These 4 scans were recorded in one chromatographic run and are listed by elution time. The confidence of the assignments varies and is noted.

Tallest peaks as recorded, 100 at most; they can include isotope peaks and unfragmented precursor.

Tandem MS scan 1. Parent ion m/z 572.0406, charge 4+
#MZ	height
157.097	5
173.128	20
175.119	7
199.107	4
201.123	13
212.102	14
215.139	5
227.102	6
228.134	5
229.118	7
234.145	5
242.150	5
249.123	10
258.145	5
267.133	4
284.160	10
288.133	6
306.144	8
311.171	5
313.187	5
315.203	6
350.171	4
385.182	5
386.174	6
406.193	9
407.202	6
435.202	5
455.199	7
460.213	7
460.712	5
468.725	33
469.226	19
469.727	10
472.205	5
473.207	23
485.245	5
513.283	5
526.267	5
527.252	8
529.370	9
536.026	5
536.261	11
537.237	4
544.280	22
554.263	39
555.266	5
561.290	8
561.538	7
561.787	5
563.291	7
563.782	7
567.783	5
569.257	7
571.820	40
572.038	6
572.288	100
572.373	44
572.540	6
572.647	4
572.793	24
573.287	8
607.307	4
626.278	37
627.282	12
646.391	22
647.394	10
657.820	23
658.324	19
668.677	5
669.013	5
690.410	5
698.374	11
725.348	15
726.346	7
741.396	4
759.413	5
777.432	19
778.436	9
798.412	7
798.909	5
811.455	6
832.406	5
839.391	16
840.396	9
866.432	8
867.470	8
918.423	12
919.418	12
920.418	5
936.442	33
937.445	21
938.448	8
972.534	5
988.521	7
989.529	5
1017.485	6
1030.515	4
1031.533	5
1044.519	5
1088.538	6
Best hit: no reliable match

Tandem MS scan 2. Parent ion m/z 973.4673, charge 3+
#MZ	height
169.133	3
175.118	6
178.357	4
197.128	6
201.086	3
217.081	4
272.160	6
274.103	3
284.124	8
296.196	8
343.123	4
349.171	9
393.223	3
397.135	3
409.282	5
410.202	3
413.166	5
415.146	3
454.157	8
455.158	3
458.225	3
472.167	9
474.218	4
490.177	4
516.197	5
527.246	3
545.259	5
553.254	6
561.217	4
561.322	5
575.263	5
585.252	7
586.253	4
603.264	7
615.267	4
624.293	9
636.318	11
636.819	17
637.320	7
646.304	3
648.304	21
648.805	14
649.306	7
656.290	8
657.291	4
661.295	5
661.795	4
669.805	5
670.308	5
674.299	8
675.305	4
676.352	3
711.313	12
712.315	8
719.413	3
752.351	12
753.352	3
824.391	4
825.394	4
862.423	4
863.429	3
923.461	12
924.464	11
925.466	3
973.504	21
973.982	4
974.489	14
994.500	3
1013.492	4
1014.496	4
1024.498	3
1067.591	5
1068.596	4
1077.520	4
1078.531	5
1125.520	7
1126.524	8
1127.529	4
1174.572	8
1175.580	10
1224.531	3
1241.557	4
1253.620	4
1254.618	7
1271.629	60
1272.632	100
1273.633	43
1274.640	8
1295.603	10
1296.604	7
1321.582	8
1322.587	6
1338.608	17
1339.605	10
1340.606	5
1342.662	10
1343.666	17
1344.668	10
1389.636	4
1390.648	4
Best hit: GKPVVLYFYPADETPGC(+57.02)TK(+43.01)QAC(+57.02)AFR
Estimated confidence: 90%
Fragment assignments: 1338.608 = y11; 711.313 = y12-H2O++; 923.461 = y7; 752.351 = y6; 924.464 = y7 isotope; 1339.605 = y11 isotope; 624.293 = y5; 1174.572 = b21-H2O++; 1321.582 = y11-NH3; 553.254 = y4; 1322.587 = y11-NH3 isotope; 175.118 = y1; 669.805 = y11++; 1067.591 = b9; 1340.606 = y11 2nd isotope; 670.308 = y11++ isotope; 661.295 = y11-NH3++; 1241.557 = y10; 1068.596 = b9 isotope; 661.795 = y11-NH3++ isotope; 925.466 = y7 2nd isotope; 393.223 = y3; 1024.498 = y8; 1224.531 = y10-NH3; 753.352 = y6 isotope

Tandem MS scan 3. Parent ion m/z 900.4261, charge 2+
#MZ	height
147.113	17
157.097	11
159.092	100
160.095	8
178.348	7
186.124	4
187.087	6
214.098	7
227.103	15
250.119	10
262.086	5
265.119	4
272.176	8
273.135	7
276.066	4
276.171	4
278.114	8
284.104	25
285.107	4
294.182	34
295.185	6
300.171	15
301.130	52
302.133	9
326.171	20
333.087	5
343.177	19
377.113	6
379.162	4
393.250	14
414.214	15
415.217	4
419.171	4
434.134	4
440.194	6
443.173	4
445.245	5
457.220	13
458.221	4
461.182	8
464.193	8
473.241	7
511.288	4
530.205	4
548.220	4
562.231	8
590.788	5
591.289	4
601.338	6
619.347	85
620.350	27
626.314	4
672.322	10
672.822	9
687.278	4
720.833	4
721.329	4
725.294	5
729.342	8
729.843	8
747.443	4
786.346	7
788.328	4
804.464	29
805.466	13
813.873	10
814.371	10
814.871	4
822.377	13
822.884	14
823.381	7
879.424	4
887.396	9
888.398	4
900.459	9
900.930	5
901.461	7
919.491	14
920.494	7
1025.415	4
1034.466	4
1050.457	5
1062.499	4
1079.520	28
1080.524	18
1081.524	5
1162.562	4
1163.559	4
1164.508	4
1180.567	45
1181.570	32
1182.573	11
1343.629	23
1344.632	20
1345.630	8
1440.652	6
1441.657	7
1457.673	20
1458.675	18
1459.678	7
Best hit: (+43.01)-IWNYTC(+57.02)DGKPEVFK
Estimated confidence: 85%
Competing matches: anything else (prob. 15%)
Fragment assignments: 159.092 = imm W; 619.347 = y5; 301.130 = internal WN; 1180.567 = y10; 294.182 = y2; 1181.570 = y10 isotope; 804.464 = y7; 1079.520 = y9; 620.350 = y5 isotope; 1343.629 = y11; 1344.632 = y11 isotope; 326.171 = internal PEV; 1457.673 = y12; 343.177 = b2; 1458.675 = y12 isotope; 1080.524 = y9 isotope; 147.113 = y1; 227.103 = internal PE; 919.491 = y8; 822.884 = y13++ isotope; 393.250 = y3; 457.220 = b3; 822.377 = y13++; 805.466 = y7 isotope; 1182.573 = y10 2nd isotope; 157.097 = b1; 813.873 = y13-NH3++; 672.322 = y11++; 250.119 = internal NY-CO; 814.371 = y13-NH3++ isotope; 302.133 = internal WN isotope; 672.822 = y11++ isotope; 160.095 = imm W isotope; 729.342 = y12++; 1345.630 = y11 2nd isotope; 464.193 = internal WNY; 729.843 = y12++ isotope; 278.114 = internal NY; 461.182 = internal C(+57.02)DGK; 473.241 = internal PEVF; 920.494 = y8 isotope; 1459.678 = y12 2nd isotope; 273.135 = internal WN-CO; 1441.657 = y12-NH3 isotope; 823.381 = y13++ 2nd isotope; 1440.652 = y12-NH3; 440.194 = b3-NH3; 377.113 = internal TC(+57.02)D; 295.185 = y2 isotope; 601.338 = y5-H2O; 262.086 = internal TC(+57.02); 1081.524 = y9 2nd isotope; 590.788 = y10++; 333.087 = internal C(+57.02)DG; 1162.562 = y10-H2O; 1062.499 = y9-NH3; 276.171 = y2-H2O; 591.289 = y10++ isotope; 747.443 = y6; 276.066 = internal C(+57.02)D; 379.162 = internal NYT; 721.329 = b5; 1163.559 = y10-H2O isotope; 186.124 = internal GK; 814.871 = y13-NH3++ 2nd isotope; 458.221 = b3 isotope; 434.134 = internal TC(+57.02)DG; 720.833 = y12-NH3++; 265.119 = internal YT

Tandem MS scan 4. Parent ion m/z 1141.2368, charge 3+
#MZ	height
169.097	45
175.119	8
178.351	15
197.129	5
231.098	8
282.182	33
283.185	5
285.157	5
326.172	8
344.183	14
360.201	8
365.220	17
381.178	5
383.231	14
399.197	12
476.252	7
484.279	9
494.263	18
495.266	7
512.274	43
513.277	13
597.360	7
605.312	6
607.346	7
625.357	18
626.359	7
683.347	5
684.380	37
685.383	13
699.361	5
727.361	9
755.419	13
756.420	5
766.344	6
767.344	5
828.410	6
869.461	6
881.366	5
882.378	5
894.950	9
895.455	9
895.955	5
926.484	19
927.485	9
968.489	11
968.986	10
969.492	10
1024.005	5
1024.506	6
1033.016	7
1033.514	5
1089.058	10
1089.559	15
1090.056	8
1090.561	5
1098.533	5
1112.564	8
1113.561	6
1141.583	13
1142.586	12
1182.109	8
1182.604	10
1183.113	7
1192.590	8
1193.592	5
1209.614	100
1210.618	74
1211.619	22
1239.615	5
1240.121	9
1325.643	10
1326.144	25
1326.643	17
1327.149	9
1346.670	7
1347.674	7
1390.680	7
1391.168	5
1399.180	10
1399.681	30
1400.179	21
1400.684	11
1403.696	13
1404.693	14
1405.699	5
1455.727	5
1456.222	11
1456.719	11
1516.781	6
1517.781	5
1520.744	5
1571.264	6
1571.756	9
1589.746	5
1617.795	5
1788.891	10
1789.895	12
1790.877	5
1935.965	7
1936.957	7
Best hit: DAIITAYRDHC(+57.02)IFLGRGGSLHEVFSELMGR isolated at M+1
Estimated confidence: 40%
Competing matches: anything else (prob. 60%)
Fragment assignments: 1399.681 = b25-H2O++; 1400.179 = b25-H2O++ isotope; 1404.693 = y12; 1400.684 = b25-H2O++ 2nd isotope; 175.119 = y1; 1192.590 = y21-H2O++; 605.312 = y5; 1405.699 = y12 isotope; 1617.795 = y28++

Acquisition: This sample is of Arabidopsis thaliana origin. Total protein from 11-day-old whole seedlings, chloroform-methanol precipitation, urea lysis, DTT/iodoacetamide, overnight tryptic digestion, C18 desalting; label-free LC-MS/MS on an Orbitrap Fusion Lumos. Digest: trypsin. Fragmentation: HCD; instrument: Orbitrap Fusion Lumos.